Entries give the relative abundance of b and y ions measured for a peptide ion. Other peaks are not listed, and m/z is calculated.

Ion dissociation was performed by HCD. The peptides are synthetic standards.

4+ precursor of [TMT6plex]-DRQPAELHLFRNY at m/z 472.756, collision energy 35
182.081 20 y1
251.153 110 b2++
315.182 50 b3++
345.197 50 b1
356.692 10 y5++
392.882 80 b8+++
399.227 120 b5++
425.222 100 y6++
430.577 10 b9+++
452.225 50 y3
463.242 60 y11+++
463.748 999 b6++
481.764 30 y7++
501.298 40 b2
515.276 10 y12+++
520.290 599 b7++
531.633 10 b11+++
569.648 20 b12+++
581.804 20 y9++
588.820 200 b8++
599.294 360 y4
630.330 20 y10++
712.378 350 y5
849.437 40 y6
926.489 70 b6
1039.573 40 b7

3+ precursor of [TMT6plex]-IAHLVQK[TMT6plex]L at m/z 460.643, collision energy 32
132.102 10 y1
276.179 909 b3++
309.213 20 y3++
332.721 509 b4++
343.254 50 b1
358.747 20 y4++
382.255 130 b5++
414.291 430 b2
415.289 70 y5++
446.284 80 b6++
489.360 340 y2
551.350 999 b3
617.418 639 y3
664.434 120 b4
716.487 380 y4
763.503 40 b5
829.571 50 y5

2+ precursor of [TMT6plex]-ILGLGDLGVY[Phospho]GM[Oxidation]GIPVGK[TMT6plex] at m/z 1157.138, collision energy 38
343.254 340 b1
376.276 120 y1
433.297 340 y2
456.338 220 b2
513.360 210 b3
532.366 30 y3
626.444 150 b4
629.418 999 y4
683.465 60 b5
742.502 30 y5
798.492 360 b6
799.524 130 y6
911.576 90 b7
968.598 110 b8
1003.581 20 y8
1067.666 80 b9
1310.696 20 b10
1367.717 10 b11

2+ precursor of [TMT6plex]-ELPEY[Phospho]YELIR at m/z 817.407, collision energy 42
175.119 589 y1
288.203 120 y2
359.213 999 b1
401.287 200 y3
472.297 470 b2
530.330 40 y4
569.350 30 b3
581.763 10 y8++
693.393 50 y5
698.392 250 b4
936.423 30 y6
941.422 90 b5
1104.485 30 b6
1162.518 90 y8
1233.528 50 b7
1275.602 30 y9

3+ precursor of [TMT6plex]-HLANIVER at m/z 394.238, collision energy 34
175.119 200 y1
184.118 90 b1++
240.660 120 b2++
276.179 80 b3++
304.162 120 y2
333.200 110 b4++
367.229 999 b1
403.230 300 y3
480.313 200 b2
516.314 130 y4
551.350 90 b3
630.357 220 y5
665.393 130 b4
701.394 70 y6

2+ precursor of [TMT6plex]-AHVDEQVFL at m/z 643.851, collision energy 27
279.170 150 y2
326.684 20 b4++
378.239 10 y3
391.206 30 b5++
438.266 10 b2
455.235 999 b6++
504.769 639 b7++
537.335 20 b3
578.303 70 b8++
652.362 20 b4
781.404 20 b5
909.463 40 b6
1008.531 60 b7

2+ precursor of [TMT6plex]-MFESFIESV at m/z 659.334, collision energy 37
118.086 210 y1
205.118 410 y2
334.161 20 y3
361.211 140 b1
508.279 120 b2
637.322 300 b3
724.354 799 b4
871.422 999 b5
984.506 210 b6
1113.549 110 b7

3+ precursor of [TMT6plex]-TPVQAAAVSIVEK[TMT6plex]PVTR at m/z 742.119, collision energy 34
175.119 166 y1
331.218 999 b1
415.276 500 y5++
472.288 333 y4
527.339 166 b3
529.332 166 y7++
629.390 333 y9++
655.398 166 b4
726.435 166 b5
797.472 166 b6
829.546 166 y5
849.509 166 y14++
868.509 333 b7
877.035 166 b13++
947.570 833 y16++
958.588 166 y6
1057.657 333 y7
1257.773 333 y9